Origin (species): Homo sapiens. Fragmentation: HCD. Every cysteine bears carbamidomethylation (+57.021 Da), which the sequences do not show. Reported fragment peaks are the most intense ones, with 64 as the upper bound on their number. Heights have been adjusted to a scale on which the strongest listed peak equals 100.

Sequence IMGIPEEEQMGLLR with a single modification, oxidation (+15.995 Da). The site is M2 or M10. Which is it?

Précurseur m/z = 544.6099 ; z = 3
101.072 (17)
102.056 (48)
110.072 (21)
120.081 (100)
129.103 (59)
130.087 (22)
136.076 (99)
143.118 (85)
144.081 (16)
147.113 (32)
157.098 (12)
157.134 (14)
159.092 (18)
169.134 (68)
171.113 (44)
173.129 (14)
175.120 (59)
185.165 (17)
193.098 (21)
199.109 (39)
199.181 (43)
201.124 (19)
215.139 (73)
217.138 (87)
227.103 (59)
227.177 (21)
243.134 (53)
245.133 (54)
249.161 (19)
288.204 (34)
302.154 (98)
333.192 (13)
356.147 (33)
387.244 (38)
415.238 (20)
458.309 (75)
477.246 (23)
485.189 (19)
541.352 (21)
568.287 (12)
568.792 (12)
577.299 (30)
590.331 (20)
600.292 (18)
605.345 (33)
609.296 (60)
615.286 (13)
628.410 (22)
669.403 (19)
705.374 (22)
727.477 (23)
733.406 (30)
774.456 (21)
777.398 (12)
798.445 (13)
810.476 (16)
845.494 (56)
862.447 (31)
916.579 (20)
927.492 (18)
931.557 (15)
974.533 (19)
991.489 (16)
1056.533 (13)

So it is M10: IMGIPEEEQM(ox)GLLR. When tested against b2 at 245.133, b3 at 302.154 and y10++ at 609.296, the placement at M10 holds and the placement at M2 does not.

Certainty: almost certain
Interpreted peaks:
b3 302.154
a2 217.138
y4 458.309
y10++ 609.296
y1 175.120
b2 245.133
imm. E 102.056
a4 387.244
y2 288.204
y5 605.345
int PEE 356.147
y7 862.447
y10-CH4SO++ 577.299
y6 733.406
b4 415.238
int PEEE 485.189
y6-CH4SO 669.403
y10-H2O++ 600.292
y8-CH4SO 927.492
imm. Q 101.072
y8 991.489
y9-CH4SO 1056.533
y7-CH4SO 798.445